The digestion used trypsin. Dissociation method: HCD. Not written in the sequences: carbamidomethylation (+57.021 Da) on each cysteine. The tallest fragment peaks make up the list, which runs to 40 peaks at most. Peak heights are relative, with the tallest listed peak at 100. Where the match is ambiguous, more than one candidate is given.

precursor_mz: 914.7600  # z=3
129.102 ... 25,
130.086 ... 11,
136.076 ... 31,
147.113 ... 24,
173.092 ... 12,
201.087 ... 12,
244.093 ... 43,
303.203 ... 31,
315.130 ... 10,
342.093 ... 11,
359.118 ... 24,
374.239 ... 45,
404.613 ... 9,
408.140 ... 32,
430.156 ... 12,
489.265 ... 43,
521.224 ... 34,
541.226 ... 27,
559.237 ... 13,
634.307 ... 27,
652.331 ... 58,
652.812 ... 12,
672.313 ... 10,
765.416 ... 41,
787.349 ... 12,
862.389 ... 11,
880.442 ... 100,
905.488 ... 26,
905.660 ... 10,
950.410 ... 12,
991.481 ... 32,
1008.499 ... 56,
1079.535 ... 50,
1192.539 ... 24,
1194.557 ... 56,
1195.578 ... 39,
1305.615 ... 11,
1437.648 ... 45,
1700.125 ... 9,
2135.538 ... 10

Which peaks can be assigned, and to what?
147.113 → y1 +K
303.203 → y3 +GV
374.239 → y4 +A
489.265 → y5 +D
652.331 → y6 +Y
765.416 → y7 +L
880.442 → y8 +D
1008.499 → y9 +Q
1079.535 → y10 +A
1194.557 → y11 +D
1437.648 → y13 +DQ
201.087 → b2 +AE
559.237 → b6
672.313 → b7 +I
787.349 → b8 +D
950.410 → b9 +Y
1192.539 → b11 +EL
1305.615 → b12 +I
129.102 → y1-H2O
130.086 → y1-NH3
991.481 → y9-NH3
652.812 → y12-H2O++
541.226 → b6-H2O
173.092 → a2
244.093 → internal DQ
315.130 → internal QDA
359.118 → internal DQD
408.140 → internal DYE
430.156 → internal DQDA
521.224 → internal IDYE
136.076 → immonium Y

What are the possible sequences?
AEDGSVIDYELIDQDAQDLYDAGVK
Confidence: 99%

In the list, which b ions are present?
b2, b6, b7, b8, b9, b11 and b12.